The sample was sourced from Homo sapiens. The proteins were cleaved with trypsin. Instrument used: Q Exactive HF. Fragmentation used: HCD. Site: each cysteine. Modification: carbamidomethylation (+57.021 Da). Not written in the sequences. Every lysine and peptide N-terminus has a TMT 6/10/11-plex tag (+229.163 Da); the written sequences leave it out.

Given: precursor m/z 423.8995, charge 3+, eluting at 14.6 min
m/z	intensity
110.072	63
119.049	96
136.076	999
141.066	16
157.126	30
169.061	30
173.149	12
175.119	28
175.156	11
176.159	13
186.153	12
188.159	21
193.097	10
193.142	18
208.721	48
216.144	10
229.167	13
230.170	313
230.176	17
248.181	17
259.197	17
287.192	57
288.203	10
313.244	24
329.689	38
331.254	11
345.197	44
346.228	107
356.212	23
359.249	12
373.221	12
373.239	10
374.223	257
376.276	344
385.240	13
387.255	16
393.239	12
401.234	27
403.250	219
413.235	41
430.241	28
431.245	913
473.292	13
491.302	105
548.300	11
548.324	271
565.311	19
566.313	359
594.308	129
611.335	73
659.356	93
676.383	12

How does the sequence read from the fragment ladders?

The precursor's neutral mass is 1268.677 Da, given m/z 423.8995 and charge 3+.

From the C-terminus, the y series, with water plus one proton (19.018) as its origin:
y1 376.276: +357.258 = K(+229.16)
y2 491.302: +115.026 = D
y3 548.324: +57.022 = G
y4 676.383: +128.059 = Q
From the last y ion to the whole peptide (MH+): 593.30 = a stretch of undetermined residues

b series, N-terminal residue first, counted from a proton (1.007):
b1 287.192: +286.185 = G with the terminal +229.16
b2 374.223: +87.031 = S
b3 431.245: +57.022 = G
b4 594.308: +163.063 = Y

Answer: the peptide is GSGYQGDK, with calculated mass 1268.677 Da.

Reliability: very high
Peak assignments: immonium Y = 136.076; b3 = 431.245; a4 = 566.313; y1 = 376.276; cleaved tag = 230.170; y3 = 548.324; b2 = 374.223; a3 = 403.250; b4 = 594.308; a2 = 346.228; y2 = 491.302; y4-NH3 = 659.356; b1 = 287.192; b3-H2O = 413.235; y4-H2O++ = 329.689; b2-H2O = 356.212; a1 = 259.197; y2-H2O = 473.292; y1-NH3 = 359.249; y4 = 676.383